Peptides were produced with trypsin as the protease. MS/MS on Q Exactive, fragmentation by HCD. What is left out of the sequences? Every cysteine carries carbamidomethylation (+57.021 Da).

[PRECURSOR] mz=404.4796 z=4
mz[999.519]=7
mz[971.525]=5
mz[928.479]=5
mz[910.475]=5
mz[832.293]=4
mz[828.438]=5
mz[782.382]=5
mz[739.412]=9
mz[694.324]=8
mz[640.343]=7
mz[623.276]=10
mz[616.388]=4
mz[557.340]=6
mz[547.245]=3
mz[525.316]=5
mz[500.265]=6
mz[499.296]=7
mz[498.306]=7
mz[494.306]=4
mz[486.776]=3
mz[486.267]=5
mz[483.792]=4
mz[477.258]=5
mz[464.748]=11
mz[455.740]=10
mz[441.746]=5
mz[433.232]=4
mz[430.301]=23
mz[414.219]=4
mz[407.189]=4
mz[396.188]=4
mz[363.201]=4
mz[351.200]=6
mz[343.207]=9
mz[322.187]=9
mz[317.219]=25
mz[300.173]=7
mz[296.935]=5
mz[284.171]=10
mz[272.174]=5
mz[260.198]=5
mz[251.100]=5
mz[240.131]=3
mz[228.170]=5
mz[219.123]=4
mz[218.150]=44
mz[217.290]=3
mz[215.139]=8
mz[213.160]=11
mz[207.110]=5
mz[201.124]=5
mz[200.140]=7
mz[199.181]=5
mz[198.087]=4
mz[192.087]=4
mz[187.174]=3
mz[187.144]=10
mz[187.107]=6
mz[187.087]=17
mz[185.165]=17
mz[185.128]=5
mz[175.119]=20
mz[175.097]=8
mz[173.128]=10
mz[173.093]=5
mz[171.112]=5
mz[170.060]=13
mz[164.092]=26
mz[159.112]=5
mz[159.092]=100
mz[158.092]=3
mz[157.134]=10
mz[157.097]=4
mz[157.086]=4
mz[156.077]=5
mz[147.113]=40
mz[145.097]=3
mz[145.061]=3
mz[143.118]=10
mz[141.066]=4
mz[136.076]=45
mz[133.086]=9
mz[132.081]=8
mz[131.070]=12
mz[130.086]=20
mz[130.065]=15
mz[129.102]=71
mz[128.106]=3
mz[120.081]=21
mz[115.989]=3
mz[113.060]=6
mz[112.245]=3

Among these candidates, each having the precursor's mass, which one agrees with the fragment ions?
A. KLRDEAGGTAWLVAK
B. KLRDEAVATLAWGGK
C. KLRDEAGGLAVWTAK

A = KLRDEAGGTAWLVAK.

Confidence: 99%
Fragment annotation: 129.102 (y_1-H2O); 130.086 (y_1-NH3); 147.113 (y_1); 159.092 (W immonium); 159.112 (y_3++); 200.140 (y_2-H2O); 201.124 (y_2-NH3); 218.150 (y_2); 317.219 (y_3); 414.219 (b_8++); 430.301 (y_4); 455.740 (b_9-H2O++); 464.748 (b_9++); 500.265 (b_10++); 616.388 (y_5); 910.475 (b_9-H2O); 928.479 (b_9); 971.525 (a_10); 999.519 (b_10)